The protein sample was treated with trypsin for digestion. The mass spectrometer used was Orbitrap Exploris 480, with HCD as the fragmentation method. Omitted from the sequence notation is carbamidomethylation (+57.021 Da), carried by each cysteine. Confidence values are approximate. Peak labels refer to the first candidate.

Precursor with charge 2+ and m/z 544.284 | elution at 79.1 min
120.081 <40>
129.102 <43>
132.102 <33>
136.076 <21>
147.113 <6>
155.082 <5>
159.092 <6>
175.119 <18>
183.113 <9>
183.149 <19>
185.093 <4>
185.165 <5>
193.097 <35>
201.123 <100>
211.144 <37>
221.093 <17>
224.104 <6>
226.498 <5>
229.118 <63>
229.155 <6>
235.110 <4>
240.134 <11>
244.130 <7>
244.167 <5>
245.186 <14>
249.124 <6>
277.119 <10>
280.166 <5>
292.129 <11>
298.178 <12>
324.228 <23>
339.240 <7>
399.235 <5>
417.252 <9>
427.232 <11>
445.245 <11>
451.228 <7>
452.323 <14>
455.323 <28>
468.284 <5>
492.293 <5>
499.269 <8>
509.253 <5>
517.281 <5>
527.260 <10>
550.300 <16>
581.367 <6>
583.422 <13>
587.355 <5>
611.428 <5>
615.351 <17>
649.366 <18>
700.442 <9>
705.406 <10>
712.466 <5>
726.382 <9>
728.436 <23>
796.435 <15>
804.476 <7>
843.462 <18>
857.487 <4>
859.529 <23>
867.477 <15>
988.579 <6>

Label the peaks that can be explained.
120.08,Imm-F
136.08,Imm-Y
175.12,y1
193.10,a2
221.09,b2
292.13,b3
417.25,int. AFVV
451.23,y3
550.30,y4
649.37,y5
796.44,y6
867.48,y7

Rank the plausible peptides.
GYAFVVFER, firm

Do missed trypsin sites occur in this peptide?
None were missed.

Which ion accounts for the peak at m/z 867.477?
m/z: 867.477 | Ion: y7 | Description: the last 7 residues (AFVVFER), charge 1+